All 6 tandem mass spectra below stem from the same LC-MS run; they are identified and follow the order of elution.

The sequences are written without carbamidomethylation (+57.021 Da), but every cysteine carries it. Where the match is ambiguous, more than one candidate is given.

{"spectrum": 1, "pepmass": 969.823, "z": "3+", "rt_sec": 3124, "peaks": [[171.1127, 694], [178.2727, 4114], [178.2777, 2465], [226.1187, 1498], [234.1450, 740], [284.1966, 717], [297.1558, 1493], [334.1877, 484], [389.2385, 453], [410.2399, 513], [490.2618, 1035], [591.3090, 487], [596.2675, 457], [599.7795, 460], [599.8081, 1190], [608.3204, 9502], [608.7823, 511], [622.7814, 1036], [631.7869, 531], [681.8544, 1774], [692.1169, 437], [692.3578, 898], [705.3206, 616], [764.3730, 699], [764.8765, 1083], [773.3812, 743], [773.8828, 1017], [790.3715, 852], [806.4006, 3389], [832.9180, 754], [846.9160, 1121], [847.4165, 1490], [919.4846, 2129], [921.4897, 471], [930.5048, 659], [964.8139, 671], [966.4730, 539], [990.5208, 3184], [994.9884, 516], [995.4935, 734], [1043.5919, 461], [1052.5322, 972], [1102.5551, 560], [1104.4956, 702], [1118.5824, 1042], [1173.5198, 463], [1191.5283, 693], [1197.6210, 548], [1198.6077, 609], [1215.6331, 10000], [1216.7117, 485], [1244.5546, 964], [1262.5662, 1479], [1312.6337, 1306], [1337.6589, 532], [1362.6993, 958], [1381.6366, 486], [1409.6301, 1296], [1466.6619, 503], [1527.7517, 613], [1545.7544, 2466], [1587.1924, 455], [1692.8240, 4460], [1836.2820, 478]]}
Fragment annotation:
y_2 +SK: 234.1450
y_4 +QQ: 490.2618
y_5 +T: 591.3090
y_6 +T: 692.3578
y_7 +N: 806.4006
y_8 +I: 919.4846
y_9 +A: 990.5208
y_10 +Q: 1118.5824
y_11 +P: 1215.6331
y_11²⁺: 608.3204
y_12 +F: 1362.6993
y_12²⁺: 681.8544
y_24²⁺: 1312.6337
b_2 +GI: 171.1127
b_3 +L: 284.1966
b_9: 930.5048
b_10 +I: 1043.5919
b_15: 1545.7544
b_15²⁺: 773.3812
b_16 +F: 1692.8240
b_16²⁺: 846.9160
b_19²⁺ +PQA: 994.9884
b_25²⁺: 1337.6589
y_11-H2O: 1197.6210
y_11-NH3: 1198.6077
y_11-NH3²⁺: 599.8081
b_15-H2O: 1527.7517
b_15-H2O²⁺: 764.3730
internal PQ: 226.1187
internal PQA: 297.1558
internal PHV: 334.1877
internal PQAI: 410.2399
b_15-H2O²⁺ iso1: 764.8765
b_15²⁺ iso1: 773.8828
b_16²⁺ iso1: 847.4165
b_19²⁺ iso1: 995.4935
Candidate peptides:
  GILPDTPHVINDDSAFPQAINTTQQSK - 0.99
Modified residues: none; Cleavages seen: 14 of 26; From protein: DUB-associated factor 1 (DUF1, Q99247); Order not fixed by the main ion series: G1-I2, P4-V9, N11-A15, S26-K27

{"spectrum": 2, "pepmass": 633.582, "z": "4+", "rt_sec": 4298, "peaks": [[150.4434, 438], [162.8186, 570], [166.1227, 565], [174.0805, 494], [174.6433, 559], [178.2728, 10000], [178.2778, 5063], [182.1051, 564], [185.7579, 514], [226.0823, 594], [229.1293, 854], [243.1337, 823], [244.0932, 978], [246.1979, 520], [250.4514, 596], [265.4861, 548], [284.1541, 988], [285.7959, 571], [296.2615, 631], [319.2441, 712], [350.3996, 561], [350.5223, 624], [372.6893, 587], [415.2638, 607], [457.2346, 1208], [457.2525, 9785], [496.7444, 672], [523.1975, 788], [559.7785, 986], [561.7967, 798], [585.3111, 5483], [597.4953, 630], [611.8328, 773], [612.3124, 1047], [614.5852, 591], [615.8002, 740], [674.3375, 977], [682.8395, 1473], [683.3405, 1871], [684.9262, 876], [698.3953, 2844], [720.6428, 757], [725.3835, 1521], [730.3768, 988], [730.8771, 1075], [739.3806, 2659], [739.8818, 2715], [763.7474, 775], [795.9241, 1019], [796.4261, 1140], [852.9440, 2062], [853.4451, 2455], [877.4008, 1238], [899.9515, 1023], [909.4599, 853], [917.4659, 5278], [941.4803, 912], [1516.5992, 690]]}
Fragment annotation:
y_4: 457.2525
y_4²⁺: 229.1293
y_5 +Q: 585.3111
y_6 +L: 698.3953
y_8 +NE: 941.4803
b_2 +EL: 243.1337
b_11²⁺: 682.8395
b_12²⁺ +I: 739.3806
b_13²⁺ +L: 795.9241
b_14²⁺ +N: 852.9440
b_15²⁺ +E: 917.4659
b_12-H2O²⁺: 730.3768
internal NE-H2O: 226.0823
internal NE: 244.0932
b_11²⁺ iso1: 683.3405
b_12-H2O²⁺ iso1: 730.8771
b_12²⁺ iso1: 739.8818
b_13²⁺ iso1: 796.4261
b_14²⁺ iso1: 853.4451
Candidate peptides:
  ELEQKIHEVEEILNELQPNAR - 0.90
Modified residues: none; Cleavages seen: 8 of 20; From protein: Structural maintenance of chromosomes protein 1 (SMC1, P32908); Order not fixed by the main ion series: E1-L2, E3-E11, P18-R21

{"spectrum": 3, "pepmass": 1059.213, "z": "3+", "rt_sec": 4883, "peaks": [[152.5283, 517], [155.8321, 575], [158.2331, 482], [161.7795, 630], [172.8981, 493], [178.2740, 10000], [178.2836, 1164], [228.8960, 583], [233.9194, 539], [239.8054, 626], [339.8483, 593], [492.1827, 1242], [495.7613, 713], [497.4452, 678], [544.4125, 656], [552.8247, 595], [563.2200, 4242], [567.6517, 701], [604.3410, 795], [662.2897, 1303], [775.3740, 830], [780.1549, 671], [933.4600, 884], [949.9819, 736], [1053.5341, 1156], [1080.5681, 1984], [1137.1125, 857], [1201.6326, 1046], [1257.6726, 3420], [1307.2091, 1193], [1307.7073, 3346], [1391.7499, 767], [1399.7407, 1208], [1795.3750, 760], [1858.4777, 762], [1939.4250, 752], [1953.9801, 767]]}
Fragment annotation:
y_5: 604.3410
y_8 +AEE: 933.4600
y_22²⁺: 1257.6726
y_23²⁺ +V: 1307.2091
y_25²⁺ +NA: 1399.7407
b_4: 492.1827
b_5 +A: 563.2200
b_6 +V: 662.2897
b_7 +L: 775.3740
parent-NH3³⁺: 1053.5341
y_23²⁺ iso1: 1307.7073
Candidate peptides:
  [Gln->pyro-Glu]-QHENAVLELGTVQREIESLIAEETNNKK - 0.90
Modified residues: cyclisation to pyroglutamate on the N-terminus; Cleavages seen: 7 of 27; From protein: Structural maintenance of chromosomes protein 3 (SMC3, P47037); Order not fixed by the main ion series: Q1-E3, E8-I20, A21-E23, T24-K28

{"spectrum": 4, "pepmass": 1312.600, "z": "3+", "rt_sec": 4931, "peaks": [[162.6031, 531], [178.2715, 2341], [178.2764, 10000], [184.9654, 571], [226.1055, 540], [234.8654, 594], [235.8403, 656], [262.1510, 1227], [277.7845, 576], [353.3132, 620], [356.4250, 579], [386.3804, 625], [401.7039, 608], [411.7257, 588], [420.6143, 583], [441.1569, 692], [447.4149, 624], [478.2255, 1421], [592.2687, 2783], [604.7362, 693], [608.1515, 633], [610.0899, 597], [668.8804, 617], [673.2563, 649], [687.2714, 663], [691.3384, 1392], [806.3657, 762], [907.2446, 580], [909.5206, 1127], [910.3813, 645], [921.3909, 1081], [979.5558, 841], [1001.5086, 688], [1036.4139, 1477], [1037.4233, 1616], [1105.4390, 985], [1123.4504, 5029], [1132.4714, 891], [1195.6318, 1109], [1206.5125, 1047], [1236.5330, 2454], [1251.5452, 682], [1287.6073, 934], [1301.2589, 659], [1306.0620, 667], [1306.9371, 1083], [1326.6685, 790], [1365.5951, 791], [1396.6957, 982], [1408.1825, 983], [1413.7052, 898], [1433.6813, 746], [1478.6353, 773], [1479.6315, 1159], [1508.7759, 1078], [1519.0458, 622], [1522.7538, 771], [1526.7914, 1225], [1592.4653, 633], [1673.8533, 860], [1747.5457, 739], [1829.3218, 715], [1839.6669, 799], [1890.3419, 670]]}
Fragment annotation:
y_2 +SR: 262.1510
y_4 +SE: 478.2255
y_5 +N: 592.2687
y_6 +V: 691.3384
y_7 +D: 806.3657
y_8 +D: 921.3909
y_9 +D: 1036.4139
y_10 +S: 1123.4504
y_11 +L: 1236.5330
y_13 +NQ: 1478.6353
b_10: 979.5558
b_12 +SE: 1195.6318
b_13 +M: 1326.6685
b_14 +S: 1413.7052
b_15 +I: 1526.7914
b_16 +F: 1673.8533
b_19²⁺ +DVN: 1001.5086
y_10-H2O: 1105.4390
b_15-H2O: 1508.7759
b_34-NH3²⁺: 1829.3218
parent-NH3³⁺: 1306.9371
y_9 iso1: 1037.4233
y_13 iso1: 1479.6315
Candidate peptides:
  SLISLASHVASEMSIFDVNNNNNNQLSDDDVNSESR - 0.90
Modified residues: none; Cleavages seen: 17 of 35; From protein: Topoisomerase 1-associated factor 1 (TOF1, P53840); Order not fixed by the main ion series: S1-A10, S11-E12, D17-N19, N24-Q25, S33-E34, S35-R36

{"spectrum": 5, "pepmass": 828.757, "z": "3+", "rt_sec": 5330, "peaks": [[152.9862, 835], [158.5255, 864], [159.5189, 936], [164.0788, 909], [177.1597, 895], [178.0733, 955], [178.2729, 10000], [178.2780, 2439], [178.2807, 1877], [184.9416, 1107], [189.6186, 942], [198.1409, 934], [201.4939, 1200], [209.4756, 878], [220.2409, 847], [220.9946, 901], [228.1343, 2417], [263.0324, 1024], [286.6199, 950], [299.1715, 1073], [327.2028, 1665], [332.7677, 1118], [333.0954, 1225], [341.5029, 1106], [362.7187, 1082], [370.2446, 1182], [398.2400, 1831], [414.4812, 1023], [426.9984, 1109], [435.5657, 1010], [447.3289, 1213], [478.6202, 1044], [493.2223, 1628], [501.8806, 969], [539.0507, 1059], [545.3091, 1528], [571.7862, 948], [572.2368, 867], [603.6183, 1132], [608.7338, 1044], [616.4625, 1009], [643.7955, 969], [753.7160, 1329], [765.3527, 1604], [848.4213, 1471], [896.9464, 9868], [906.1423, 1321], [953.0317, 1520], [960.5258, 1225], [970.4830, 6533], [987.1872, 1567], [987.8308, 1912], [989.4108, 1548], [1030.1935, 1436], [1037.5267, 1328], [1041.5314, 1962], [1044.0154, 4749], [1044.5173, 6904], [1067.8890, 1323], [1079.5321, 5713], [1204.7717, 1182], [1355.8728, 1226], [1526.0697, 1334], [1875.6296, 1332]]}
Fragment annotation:
y_3 +CWK: 493.2223
y_8: 1041.5314
y_13²⁺: 848.4213
y_14²⁺ +P: 896.9464
y_16²⁺ +FF: 1044.0154
y_17²⁺ +A: 1079.5321
b_3 +GGI: 228.1343
b_4 +V: 327.2028
b_5 +A: 398.2400
b_6 +F: 545.3091
a_5: 370.2446
y_16²⁺ iso1: 1044.5173
Candidate peptides:
  GGIVAFFPSYQYLAHVIQCWK - 0.90
Modified residues: only the fixed ones; Cleavages seen: 8 of 20; From protein: ATP-dependent DNA helicase CHL1 (CHL1, P22516); Order not fixed by the main ion series: G1-I3, S9-L13, A14-Q18, C19-K21

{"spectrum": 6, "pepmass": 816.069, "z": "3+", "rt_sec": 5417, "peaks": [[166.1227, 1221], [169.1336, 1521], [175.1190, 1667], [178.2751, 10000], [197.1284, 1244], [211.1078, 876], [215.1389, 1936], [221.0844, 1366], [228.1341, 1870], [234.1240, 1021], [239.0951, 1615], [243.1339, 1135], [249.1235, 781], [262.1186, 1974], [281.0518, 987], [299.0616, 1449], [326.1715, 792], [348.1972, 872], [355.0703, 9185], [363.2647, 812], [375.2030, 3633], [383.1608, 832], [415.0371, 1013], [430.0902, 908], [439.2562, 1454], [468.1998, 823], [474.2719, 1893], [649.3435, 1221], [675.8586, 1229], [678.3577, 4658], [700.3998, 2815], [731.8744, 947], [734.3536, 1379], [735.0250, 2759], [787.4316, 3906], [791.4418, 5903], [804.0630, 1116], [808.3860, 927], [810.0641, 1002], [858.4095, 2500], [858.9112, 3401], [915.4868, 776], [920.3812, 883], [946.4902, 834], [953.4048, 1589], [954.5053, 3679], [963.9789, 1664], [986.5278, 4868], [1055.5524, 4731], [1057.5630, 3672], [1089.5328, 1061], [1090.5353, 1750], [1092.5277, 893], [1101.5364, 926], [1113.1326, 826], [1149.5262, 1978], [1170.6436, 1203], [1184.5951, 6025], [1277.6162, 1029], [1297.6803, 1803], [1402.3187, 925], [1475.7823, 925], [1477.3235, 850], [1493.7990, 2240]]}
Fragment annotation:
y_1 +R: 175.1190
y_5: 678.3577
y_6 +I: 791.4418
y_7 +Y: 954.5053
y_8 +T: 1055.5524
y_9 +E: 1184.5951
y_10 +I: 1297.6803
y_10²⁺: 649.3435
y_12 +PV: 1493.7990
b_2 +VQ: 228.1341
b_8: 953.4048
b_10 +PV: 1149.5262
y_12-H2O: 1475.7823
b_2-NH3: 211.1078
parent-H2O³⁺: 810.0641
internal EPV: 326.1715
internal INF: 375.2030
internal EPVI: 439.2562
Candidate peptides:
  VQANYM[Oxidation]TEPVIETYINFLER - 0.90
Modified residues: oxidation on M6; Cleavages seen: 9 of 19; From protein: Topoisomerase 1-associated factor 1 (TOF1, P53840); Order not fixed by the main ion series: V1-Q2, A3-E8, P9-V10, N16-E19

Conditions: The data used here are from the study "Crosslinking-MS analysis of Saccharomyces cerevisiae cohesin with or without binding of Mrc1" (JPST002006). Species sampled: Saccharomyces cerevisiae. The sample: material: purified proteins (cohesin, Tof1-Csm3, Chl1); treatment: with Mrc1; extract: size exclusion chromatography crosslink enrichment; fraction: SEC fraction 7. Cleavage enzyme: trypsin. Instrument = Orbitrap Fusion Lumos.